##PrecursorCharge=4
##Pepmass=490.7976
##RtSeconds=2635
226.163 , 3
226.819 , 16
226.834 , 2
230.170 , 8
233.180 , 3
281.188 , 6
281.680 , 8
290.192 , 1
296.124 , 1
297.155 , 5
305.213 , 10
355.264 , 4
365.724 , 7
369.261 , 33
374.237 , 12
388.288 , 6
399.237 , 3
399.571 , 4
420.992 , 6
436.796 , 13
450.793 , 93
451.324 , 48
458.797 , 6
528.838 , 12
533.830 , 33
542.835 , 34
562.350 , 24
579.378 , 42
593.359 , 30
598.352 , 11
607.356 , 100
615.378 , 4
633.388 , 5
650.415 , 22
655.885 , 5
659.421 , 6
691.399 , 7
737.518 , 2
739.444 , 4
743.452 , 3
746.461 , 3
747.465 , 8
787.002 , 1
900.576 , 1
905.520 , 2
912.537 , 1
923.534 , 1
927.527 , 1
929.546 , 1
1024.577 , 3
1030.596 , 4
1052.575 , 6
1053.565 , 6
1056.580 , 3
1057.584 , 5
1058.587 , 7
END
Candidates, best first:
- (+304.21)-K(+304.21)YPSEPAQK(+304.21) | 0.99
Modifications: a TMTpro tag on the N-terminus, a TMTpro tag on K1 and a TMTpro tag on K9
Elemental formula: C71[13C]21H149N15[15N]6O24
Theoretical neutral mass: 1959.1611 Da
Protein: Protease (Bd1077, Q6MNZ5)
Organism: Bdellovibrio bacteriovorus
Measured neutral mass: 1959.161 Da
Order not fixed by the main ion series: P3-S4
Fragment annotation: 451.324 -> y1; 226.163 -> y1++; 579.378 -> y2; 290.192 -> y2++; 650.415 -> y3; 747.465 -> y4; 374.237 -> y4++; 737.518 -> b1; 369.261 -> b1++; 900.576 -> b2; 450.793 -> b2++; 542.835 -> b4++; 607.356 -> b5++; 655.885 -> b6++; 691.399 -> b7++; 562.350 -> y2-NH3; 281.680 -> y2-NH3++; 633.388 -> y3-NH3; 365.724 -> y4-NH3++; 533.830 -> b4-H2O++; 598.352 -> b5-H2O++; 297.155 -> int(PAQ); 305.213 -> tag ion

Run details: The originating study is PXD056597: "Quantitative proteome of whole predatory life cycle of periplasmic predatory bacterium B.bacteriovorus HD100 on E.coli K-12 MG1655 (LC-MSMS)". Source species: Bdellovibrio bacteriovorus HD100. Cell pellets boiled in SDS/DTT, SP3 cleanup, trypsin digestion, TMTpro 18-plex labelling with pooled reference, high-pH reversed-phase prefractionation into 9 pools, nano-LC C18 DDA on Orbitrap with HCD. Recorded for this sample: strain: HD100 and K-12 MG1655; material: cell pellet; genotype: wild type; medium: Ca/HEPES buffer. The digesting enzyme was trypsin. Instrument for these spectra: Orbitrap Fusion Lumos.